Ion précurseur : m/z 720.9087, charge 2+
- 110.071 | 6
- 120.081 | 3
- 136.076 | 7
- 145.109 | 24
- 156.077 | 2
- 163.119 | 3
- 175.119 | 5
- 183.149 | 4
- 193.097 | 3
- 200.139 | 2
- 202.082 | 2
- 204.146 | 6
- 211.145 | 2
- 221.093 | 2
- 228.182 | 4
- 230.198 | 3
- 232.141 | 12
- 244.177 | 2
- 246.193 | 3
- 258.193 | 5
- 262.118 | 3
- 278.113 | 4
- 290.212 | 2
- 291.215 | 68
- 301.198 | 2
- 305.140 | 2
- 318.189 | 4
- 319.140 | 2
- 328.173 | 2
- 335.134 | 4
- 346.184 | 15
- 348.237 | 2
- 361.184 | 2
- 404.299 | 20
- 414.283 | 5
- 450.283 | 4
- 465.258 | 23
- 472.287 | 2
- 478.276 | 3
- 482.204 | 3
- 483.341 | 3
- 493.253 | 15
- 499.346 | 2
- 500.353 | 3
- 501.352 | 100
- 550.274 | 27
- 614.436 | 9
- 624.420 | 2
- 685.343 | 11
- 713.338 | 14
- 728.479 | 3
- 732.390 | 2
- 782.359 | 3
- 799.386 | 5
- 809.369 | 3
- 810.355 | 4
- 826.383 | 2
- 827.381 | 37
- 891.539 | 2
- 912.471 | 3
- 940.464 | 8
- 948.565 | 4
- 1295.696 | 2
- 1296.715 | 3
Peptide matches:
  (+144.10)-SNFGYNIPLK(+144.10) 0.99
PTMs: an iTRAQ 4-plex tag on the N-terminus and an iTRAQ 4-plex tag on K10
Elemental formula: C62[13C]6H105N15[15N]2O17
Theoretical neutral mass: 1439.8016 Da
Bond coverage: 9 of 9
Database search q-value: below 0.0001
Protein: Proteasome subunit alpha type-3 (Psma3, O70435)
Position in protein: 101-110
Organism: Mus musculus
Precursor neutral mass: 1439.803 Da
Order taken from the database: none
Ion assignments:
ion	m/z
y3	501.352
y1	291.215
b6	827.381
b4	550.274
tag ion	145.109
a3	465.258
y2	404.299
b2	346.184
b3	493.253
b5	713.338
b1	232.141
a5	685.343
y4	614.436
b7	940.464
imm(Y)	136.076
a1	204.146
a6	799.386
int(GYN)	335.134
b6-NH3	810.355
int(IP-CO)	183.149
y7	948.565
int(YN)	278.113
a2	318.189
imm(F)	120.081
y3-H2O	483.341
y5	728.479
int(GY-CO)	193.097
b6-H2O	809.369
a7	912.471
int(NFGY)	482.204
int(NF)	262.118
b2-H2O	328.173
y6	891.539
int(GY)	221.093
int(NFG)	319.140
int(IP)	211.145

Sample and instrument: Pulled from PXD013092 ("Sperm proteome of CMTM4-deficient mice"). The biological material was derived from Mus musculus. Enzyme used for proteolysis: trypsin. MS used: Q Exactive.